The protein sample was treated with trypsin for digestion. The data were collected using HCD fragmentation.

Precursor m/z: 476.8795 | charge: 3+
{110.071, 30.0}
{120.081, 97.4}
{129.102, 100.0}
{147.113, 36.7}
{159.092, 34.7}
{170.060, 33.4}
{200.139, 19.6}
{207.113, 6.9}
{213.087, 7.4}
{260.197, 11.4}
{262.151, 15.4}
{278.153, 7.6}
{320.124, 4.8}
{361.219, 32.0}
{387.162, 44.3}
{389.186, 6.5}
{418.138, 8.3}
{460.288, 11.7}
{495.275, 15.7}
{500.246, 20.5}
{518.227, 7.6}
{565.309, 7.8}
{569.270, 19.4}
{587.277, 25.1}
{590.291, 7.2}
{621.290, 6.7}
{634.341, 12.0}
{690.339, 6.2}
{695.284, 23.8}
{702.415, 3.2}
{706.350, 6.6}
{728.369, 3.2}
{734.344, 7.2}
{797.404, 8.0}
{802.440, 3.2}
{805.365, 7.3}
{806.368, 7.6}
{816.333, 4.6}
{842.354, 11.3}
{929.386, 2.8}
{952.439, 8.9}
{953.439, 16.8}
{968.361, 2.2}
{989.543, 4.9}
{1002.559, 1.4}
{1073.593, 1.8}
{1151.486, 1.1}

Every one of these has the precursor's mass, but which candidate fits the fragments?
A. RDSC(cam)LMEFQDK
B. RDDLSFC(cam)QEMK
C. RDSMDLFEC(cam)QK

B, RDDLSFC(cam)QEMK. Matching b and y ions: 1 for A, 10 for B and 1 for C.

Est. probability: 0.99
Peak assignments: 120.081 -> Imm-F; 129.102 -> y(1)-H2O; 147.113 -> y(1); 278.153 -> y(2); 387.162 -> b(3); 389.186 -> y(3)-H2O; 418.138 -> int. C(cam)QE; 500.246 -> b(4); 518.227 -> y(4)-NH3; 569.270 -> b(5)-H2O; 587.277 -> b(5); 695.284 -> y(5); 706.350 -> a(6); 734.344 -> b(6); 842.354 -> y(6); 929.386 -> y(7); 1151.486 -> b(9)